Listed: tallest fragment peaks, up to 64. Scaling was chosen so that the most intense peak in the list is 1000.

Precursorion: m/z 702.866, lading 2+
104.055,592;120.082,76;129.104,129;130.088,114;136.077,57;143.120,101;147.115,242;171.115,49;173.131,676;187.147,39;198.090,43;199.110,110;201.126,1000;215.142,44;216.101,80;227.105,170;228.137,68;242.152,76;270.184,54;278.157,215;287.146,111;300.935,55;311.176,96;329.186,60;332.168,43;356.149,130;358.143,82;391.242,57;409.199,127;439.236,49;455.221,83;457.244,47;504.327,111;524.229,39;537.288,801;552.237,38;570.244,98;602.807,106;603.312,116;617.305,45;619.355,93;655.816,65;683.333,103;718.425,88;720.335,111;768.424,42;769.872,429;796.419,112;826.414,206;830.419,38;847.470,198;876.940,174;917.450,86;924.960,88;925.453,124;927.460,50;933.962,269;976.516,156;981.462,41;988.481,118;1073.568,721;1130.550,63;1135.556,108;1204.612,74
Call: SLMPEEVDLLMK (99%)
Modified residues: none; Elemental formula: C61H105N13O20S2; Intensity explained: 64%; Measured neutral mass: 1403.717 Da; Specificity: one end was not made by the enzyme
Matched peaks: M immonium = 104.06 | y1-H2O = 129.10 | y1-NH3 = 130.09 | y1 = 147.12 | a2 = 173.13 | internal-PE-CO = 199.11 | b2 = 201.13 | internal-PE = 227.11 | y2 = 278.16 | b3 = 332.17 | internal-PEE = 356.15 | y3 = 391.24 | internal-PEEV = 455.22 | y4 = 504.33 | y9²⁺ = 537.29 | internal-PEEVD = 570.24 | y10²⁺ = 602.81 | y10²⁺+i = 603.31 | y5 = 619.36 | internal-PEEVDL = 683.33 | y6 = 718.43 | y7 = 847.47 | y8 = 976.52 | y9 = 1073.57 | y10 = 1204.61

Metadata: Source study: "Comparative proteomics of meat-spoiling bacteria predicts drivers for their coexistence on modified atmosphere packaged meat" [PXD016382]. Conditions of this sample: material: bacterial cells; medium: meat simulation medium; time: exponential growth phase. Enzyme: trypsin. The instrument was Q Exactive HF-X, and the fragmentation method was HCD.